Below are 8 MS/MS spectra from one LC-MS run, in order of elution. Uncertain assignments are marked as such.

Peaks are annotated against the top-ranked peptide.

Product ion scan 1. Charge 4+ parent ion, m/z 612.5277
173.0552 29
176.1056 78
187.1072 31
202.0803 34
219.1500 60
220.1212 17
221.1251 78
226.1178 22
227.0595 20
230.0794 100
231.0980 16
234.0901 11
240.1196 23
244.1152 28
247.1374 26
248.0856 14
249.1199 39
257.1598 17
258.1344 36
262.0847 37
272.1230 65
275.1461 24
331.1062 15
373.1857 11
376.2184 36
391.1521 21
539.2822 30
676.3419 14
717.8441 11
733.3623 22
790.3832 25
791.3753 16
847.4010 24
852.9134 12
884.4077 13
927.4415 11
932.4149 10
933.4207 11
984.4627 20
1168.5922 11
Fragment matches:
| m/z | ion |
|---|---|
| 272.1230 | b3 |
| 376.2184 | y3 |
| 539.2822 | y4 |
| 173.0552 | b2 |
| 790.3832 | y6 |
| 226.1178 | y5³⁺ |
| 984.4627 | y7 |
| 257.1598 | y2-H2O |
| 676.3419 | y5 |
| 884.4077 | y14²⁺ |
| 1168.5922 | y9 |
| 717.8441 | y11²⁺ |
Best hit: GDVFTC[+57.0215]SVM[+15.9949]HEALH[+57.0215]NHYTQK (prob. 35%) or GDVFTC[+57.0215]SVM[+15.9949]HEALHNH[+57.0215]YTQK (prob. 30%) or GDVFTC[+57.0215]SVM[+15.9949]H[+57.0215]EALHNHYTQK (prob. 5%)

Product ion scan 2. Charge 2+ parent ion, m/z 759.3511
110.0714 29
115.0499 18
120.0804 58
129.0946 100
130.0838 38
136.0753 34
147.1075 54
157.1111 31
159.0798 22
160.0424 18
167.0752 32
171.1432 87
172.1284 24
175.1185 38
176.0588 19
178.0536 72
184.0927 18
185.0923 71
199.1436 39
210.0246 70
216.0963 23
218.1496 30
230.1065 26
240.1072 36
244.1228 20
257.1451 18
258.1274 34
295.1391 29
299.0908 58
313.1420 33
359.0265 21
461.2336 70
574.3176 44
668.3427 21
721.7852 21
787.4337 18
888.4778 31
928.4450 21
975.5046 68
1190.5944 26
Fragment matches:
| m/z | ion |
|---|---|
| 461.2336 | y4 |
| 975.5046 | y9 |
| 574.3176 | y5 |
| 130.0838 | y1-NH3 |
| 888.4778 | y8 |
| 218.1496 | y2 |
| 1190.5944 | y11 |
| 787.4337 | y7 |
Best hit: DDPSQSTNVLGE[+57.0215]AK (prob. 75%)

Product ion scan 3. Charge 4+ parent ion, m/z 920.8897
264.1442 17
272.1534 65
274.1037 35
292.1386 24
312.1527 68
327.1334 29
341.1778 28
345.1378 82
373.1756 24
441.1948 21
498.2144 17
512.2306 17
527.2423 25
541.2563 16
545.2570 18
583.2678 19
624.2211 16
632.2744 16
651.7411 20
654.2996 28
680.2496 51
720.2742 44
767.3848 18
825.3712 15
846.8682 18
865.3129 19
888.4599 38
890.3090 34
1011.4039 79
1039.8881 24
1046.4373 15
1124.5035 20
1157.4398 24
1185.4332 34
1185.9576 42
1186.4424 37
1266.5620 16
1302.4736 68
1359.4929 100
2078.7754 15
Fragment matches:
| m/z | ion |
|---|---|
| 1359.4929 | y10 |
| 345.1378 | internal-QDT |
| 312.1527 | internal-DPV |
| 680.2496 | y10²⁺ |
| 720.2742 | internal-PQDTYD |
| 274.1037 | internal-TGD |
| 1185.4332 | y19²⁺ |
| 890.3090 | y6 |
| 527.2423 | b6-H2O |
| 292.1386 | internal-PGH |
| 1039.8881 | y16²⁺ |
| 441.1948 | internal-PVDE |
| 583.2678 | internal-PVDEAA |
| 545.2570 | b6 |
| 512.2306 | internal-PVDEA |
| 624.2211 | y4 |
| 632.2744 | internal-PGHPQD |
| 2078.7754 | y16 |
Best hit: TVATGDPVDEAAALPGHPQDTYDPEAD[+57.0215]HEC[+57.0215]C[+57.0215]ER (prob. 10%) or TVATGDPVDEAAALPGHPQDTYDPE[+57.0215]ADHEC[+57.0215]C[+57.0215]ER (prob. 10%) or TVATGDPVDEAAALPGHPQDTYD[+57.0215]PEADHEC[+57.0215]C[+57.0215]ER (prob. 10%) or TVATGDPVDEAAALPGHPQD[+57.0215]TYDPEADHEC[+57.0215]C[+57.0215]ER (prob. 5%)

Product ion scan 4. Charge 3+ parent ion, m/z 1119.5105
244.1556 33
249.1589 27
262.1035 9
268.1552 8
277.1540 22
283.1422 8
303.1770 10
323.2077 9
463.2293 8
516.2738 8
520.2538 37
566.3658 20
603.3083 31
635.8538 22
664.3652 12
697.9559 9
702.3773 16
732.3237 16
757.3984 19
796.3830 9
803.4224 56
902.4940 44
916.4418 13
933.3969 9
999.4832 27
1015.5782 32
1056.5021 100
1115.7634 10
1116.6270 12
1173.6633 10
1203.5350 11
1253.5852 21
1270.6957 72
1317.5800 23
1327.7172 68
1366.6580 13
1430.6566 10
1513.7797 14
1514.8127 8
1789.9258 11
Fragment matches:
| m/z | ion |
|---|---|
| 1056.5021 | y8 |
| 1317.5800 | y10 |
| 1253.5852 | y10-CH4SO |
| 732.3237 | y5 |
| 1366.6580 | y11-CH4SO |
| 1203.5350 | y9 |
| 1430.6566 | y11 |
| 303.1770 | y2 |
| 933.3969 | b8 |
Best hit: ADNNFNKEQQNAFYEILNM[+15.9949]PNLNE[+57.0215]EQR (prob. 20%) or ADNNFNKEQQNAFYEILNM[+15.9949]PNLNEE[+57.0215]QR (prob. 20%)

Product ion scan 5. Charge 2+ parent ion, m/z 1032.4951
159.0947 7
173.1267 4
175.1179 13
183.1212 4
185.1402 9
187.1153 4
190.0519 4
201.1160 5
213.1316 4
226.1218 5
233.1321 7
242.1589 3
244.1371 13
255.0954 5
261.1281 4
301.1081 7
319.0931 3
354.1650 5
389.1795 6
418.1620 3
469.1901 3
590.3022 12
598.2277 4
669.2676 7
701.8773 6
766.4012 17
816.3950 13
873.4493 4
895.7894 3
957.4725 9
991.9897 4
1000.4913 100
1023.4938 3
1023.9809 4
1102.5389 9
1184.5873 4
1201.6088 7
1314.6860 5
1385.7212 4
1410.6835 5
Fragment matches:
| m/z | ion |
|---|---|
| 1000.4913 | prec-CH4SO²⁺ |
| 766.4012 | y12²⁺ |
| 175.1179 | y1 |
| 816.3950 | y6 |
| 590.3022 | y4 |
| 1102.5389 | y8-NH3 |
| 1201.6088 | y9-NH3 |
| 669.2676 | b6-CH4SO |
| 701.8773 | y11²⁺ |
| 255.0954 | b2-CH4SO |
| 354.1650 | b3-CH4SO |
| 1410.6835 | b12-CH4SO |
| 1314.6860 | y10-NH3 |
| 598.2277 | b5-CH4SO |
| 1184.5873 | b10-CH4SO |
| 873.4493 | y14²⁺ |
| 1023.9809 | prec-NH3²⁺ |
| 190.0519 | b1 |
| 1385.7212 | y11-NH3 |
| 1023.4938 | prec-H2O²⁺ |
| 319.0931 | b2 |
| 418.1620 | b3 |
| 469.1901 | b4-CH4SO |
Best hit: [+42.0106]-M[+15.9949]EVDEALVFRPEWTQR (prob. 90%)

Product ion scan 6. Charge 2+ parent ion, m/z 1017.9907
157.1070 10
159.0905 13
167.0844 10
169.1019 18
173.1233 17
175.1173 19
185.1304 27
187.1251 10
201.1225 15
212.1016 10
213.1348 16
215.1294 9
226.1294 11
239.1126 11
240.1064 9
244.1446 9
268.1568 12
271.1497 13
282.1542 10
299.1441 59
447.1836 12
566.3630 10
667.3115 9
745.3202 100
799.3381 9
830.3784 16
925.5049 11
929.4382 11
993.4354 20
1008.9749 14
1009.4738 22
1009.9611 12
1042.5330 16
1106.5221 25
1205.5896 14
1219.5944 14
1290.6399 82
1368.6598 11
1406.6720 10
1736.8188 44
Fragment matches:
| m/z | ion |
|---|---|
| 745.3202 | b6 |
| 1290.6399 | y11 |
| 299.1441 | b2 |
| 1736.8188 | y15 |
| 1106.5221 | y9 |
| 1009.4738 | prec-NH3²⁺ |
| 993.4354 | y8 |
| 175.1173 | y1 |
| 1042.5330 | b9 |
| 830.3784 | y7 |
| 1205.5896 | b10 |
| 1219.5944 | y10 |
| 1008.9749 | prec-H2O²⁺ |
| 271.1497 | a2 |
| 447.1836 | internal-PSFD |
| 1368.6598 | b11 |
| 929.4382 | b8 |
| 157.1070 | y1-H2O |
| 799.3381 | b7-NH3 |
| 667.3115 | y6 |
Best hit: [+27.9949]-NRPSFDAILYYYQSGGR (prob. 85%)

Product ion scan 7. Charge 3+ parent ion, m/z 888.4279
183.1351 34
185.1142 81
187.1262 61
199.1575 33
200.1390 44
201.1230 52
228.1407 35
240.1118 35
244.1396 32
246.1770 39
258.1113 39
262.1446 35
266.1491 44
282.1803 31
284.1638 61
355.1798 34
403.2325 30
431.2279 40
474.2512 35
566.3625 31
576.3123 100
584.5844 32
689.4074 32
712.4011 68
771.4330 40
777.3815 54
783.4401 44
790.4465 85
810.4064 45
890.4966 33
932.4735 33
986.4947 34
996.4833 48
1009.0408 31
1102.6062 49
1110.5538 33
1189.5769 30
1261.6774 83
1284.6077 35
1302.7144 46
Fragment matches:
| m/z | ion |
|---|---|
| 576.3123 | y5 |
| 790.4465 | y7 |
| 1261.6774 | y12 |
| 712.4011 | b7 |
| 284.1638 | b3 |
| 266.1491 | b3-H2O |
| 431.2279 | b4 |
| 246.1770 | y2 |
| 689.4074 | y6 |
| 282.1803 | internal-PLA |
| 403.2325 | a4 |
Best hit: PSVFPLAPC[+57.0215]C[+57.0215]GDTPSSTVTLGC[+57.0215]LVK (prob. 90%)

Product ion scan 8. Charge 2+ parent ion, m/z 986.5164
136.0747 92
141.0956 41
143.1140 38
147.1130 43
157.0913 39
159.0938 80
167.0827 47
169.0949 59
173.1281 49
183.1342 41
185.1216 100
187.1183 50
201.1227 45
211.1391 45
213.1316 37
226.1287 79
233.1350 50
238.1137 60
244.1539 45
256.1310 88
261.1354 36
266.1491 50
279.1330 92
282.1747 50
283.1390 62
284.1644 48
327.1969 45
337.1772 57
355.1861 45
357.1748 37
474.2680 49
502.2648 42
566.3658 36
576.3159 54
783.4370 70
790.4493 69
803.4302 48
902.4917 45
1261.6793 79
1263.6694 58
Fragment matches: none
Best hit: no reliable match

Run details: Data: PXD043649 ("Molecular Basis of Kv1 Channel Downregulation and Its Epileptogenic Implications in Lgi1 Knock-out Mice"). Taxonomy: Mus musculus. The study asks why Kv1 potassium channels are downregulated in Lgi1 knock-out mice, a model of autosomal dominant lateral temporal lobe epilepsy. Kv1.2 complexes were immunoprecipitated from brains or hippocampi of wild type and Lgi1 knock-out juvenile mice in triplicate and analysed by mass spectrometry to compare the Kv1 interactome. Recorded for this sample: extract: anti-Kv1.2 immunoprecipitate (CHAPS-solubilised). Proteolysis: trypsin. Measured on Q Exactive.